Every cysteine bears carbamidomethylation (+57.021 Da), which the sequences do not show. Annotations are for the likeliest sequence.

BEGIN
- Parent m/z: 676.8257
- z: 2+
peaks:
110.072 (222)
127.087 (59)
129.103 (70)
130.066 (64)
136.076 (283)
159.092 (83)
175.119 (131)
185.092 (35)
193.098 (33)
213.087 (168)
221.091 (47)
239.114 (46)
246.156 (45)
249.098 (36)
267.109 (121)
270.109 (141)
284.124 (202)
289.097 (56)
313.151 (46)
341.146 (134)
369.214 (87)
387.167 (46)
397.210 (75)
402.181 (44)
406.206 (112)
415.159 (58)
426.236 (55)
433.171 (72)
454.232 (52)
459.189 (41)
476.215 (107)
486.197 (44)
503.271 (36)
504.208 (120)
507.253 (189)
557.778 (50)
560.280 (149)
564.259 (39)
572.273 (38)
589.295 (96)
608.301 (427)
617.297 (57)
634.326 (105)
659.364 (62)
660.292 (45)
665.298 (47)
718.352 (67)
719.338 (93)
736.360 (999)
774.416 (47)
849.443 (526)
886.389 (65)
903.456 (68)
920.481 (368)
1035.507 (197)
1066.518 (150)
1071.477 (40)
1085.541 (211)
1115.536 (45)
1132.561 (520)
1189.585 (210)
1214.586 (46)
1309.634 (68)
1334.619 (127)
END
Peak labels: 175.119: y1 +R, 406.206: y4 +GSS, 507.253: y5 +T, 608.301: y6 +T, 736.360: y7 +Q, 849.443: y8 +I, 920.481: y9 +A, 1035.507: y10 +D, 1132.561: y11 +P, 1189.585: y12 +G, 221.091: b2 +YG, 433.171: b4 +PD, 504.208: b5 +A, 617.297: b6 +I, 718.352: y7-H2O, 719.338: y7-NH3, 903.456: y9-NH3, 1115.536: y11-NH3, 557.778: y11-H2O^2, 415.159: b4-H2O, 486.197: b5-H2O, 193.098: a2, 476.215: a5, 589.295: a6, 185.092: internal-PD-CO, 213.087: internal-PD, 270.109: internal-GPD, 284.124: internal-PDA, 341.146: internal-GPDA, 397.210: internal-PDAI, 136.076: imm(Y)
Top candidate: YGPDAIQTTGSSR 99%
Modified residues: none | Calculated mass: 1351.6368 Da | Error: +0.0 ppm | Backbone bonds with an ion: 10 of 12 | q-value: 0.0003 | Observed mass: 1351.637 Da

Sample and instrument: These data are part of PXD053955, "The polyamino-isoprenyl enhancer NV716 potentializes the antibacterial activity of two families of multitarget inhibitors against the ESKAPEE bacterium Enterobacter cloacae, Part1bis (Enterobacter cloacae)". organism=Enterobacter cloacae. Conditions of this sample: strain: ATCC 23355; material: cell lysate; extract: streptavidin enrichment of click-labelled proteins. The enzyme used for digestion was trypsin. The peptides were measured on Q Exactive Plus. Fragment peaks have been charge-reduced to 1+ wherever their charge could be determined.